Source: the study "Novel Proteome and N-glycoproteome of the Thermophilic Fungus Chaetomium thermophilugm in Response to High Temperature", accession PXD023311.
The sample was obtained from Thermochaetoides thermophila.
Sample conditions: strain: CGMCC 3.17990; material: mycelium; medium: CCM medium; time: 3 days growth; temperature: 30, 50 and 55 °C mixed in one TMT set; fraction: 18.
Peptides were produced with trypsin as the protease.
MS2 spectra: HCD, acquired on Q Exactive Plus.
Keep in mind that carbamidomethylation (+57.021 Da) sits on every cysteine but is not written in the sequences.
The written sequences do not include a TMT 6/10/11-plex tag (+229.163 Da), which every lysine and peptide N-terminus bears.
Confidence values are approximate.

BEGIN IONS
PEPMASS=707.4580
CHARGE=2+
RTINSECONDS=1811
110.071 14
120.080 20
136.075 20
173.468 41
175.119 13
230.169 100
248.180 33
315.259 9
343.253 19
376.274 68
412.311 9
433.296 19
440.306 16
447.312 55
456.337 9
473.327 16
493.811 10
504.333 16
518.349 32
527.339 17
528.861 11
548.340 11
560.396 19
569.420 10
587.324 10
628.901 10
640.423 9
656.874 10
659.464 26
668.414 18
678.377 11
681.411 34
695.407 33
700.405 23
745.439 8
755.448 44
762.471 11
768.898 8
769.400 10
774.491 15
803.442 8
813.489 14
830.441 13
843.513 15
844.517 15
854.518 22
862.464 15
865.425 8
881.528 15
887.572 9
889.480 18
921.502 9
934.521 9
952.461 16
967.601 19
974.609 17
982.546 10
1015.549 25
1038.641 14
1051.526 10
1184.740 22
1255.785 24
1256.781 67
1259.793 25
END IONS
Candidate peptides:
#1 PLSLDVLAK (confidence 99%)
Monoisotopic mass: 1412.9008 Da
Explained intensity: 36%
Precursor neutral mass: 1412.901 Da
Specificity: one end was not made by the enzyme
Peak labels: y1 +K at 376.274 | y2 +A at 447.312 | y3 +L at 560.396 | y4 +V at 659.464 | y5 +D at 774.491 | y6 +L at 887.572 | y7 +S at 974.609 | b2 +PL at 440.306 | b3 +S at 527.339 | b4 +L at 640.423 | b5 +D at 755.448 | b6 +V at 854.518 | b7 +L at 967.601 | b8 +A at 1038.641 | a2 at 412.311 | cleaved tag at 230.169